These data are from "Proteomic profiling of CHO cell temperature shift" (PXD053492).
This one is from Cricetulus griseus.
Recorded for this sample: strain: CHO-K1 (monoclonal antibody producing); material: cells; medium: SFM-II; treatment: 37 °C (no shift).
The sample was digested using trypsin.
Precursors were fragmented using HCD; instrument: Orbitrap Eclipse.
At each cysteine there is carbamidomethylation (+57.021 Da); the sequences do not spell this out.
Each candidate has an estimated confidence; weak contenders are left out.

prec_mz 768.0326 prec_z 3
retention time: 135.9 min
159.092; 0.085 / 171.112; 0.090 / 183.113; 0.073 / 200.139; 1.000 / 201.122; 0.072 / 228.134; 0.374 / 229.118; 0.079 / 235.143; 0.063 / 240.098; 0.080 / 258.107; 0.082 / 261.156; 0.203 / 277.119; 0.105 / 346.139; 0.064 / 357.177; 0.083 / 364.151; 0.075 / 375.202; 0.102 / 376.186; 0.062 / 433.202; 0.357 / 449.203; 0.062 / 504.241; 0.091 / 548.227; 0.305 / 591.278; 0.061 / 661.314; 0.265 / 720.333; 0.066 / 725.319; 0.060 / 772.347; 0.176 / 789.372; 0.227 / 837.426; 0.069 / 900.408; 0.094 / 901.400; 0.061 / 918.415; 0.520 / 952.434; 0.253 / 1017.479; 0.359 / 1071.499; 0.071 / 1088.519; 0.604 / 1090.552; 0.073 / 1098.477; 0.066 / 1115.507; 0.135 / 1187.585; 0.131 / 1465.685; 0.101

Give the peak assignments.
y2: 261.156
y3: 376.186
y4: 433.202
y5: 548.227
y6: 661.314
y7: 789.372
y8: 918.415
y9: 1017.479
y10: 1088.519
y11: 1187.585
y13: 1465.685
b2: 228.134
b3: 375.202
b4: 504.241
b5: 591.278
b7: 837.426
b8: 952.434
b9: 1115.507
y7-NH3: 772.347
y8-H2O: 900.408
y8-NH3: 901.400
y10-NH3: 1071.499
b6-H2O: 720.333
b9-NH3: 1098.477
a2: 200.139
internal VA: 171.112
internal VE-CO: 201.122
internal VE: 229.118
internal EQ-H2O: 240.098
internal EQ: 258.107
internal FE: 277.119
internal FES-H2O: 346.139
internal VEQ: 357.177
internal FES: 364.151
internal SFVD: 449.203

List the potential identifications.
NIFESFVDYVAVEQLDGDNK [very strong]

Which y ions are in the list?
y2, y3, y4, y5, y6, y7, y8, y9, y10, y11 and y13.

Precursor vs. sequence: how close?
The m/z should be 768.0340 in theory, so the error is -1.8 ppm.

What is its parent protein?
Ubiquitin carboxyl-terminal hydrolase 7 (Usp7, A0A8C2MFA7), residues 386 to 405 (shared; other genes: 1).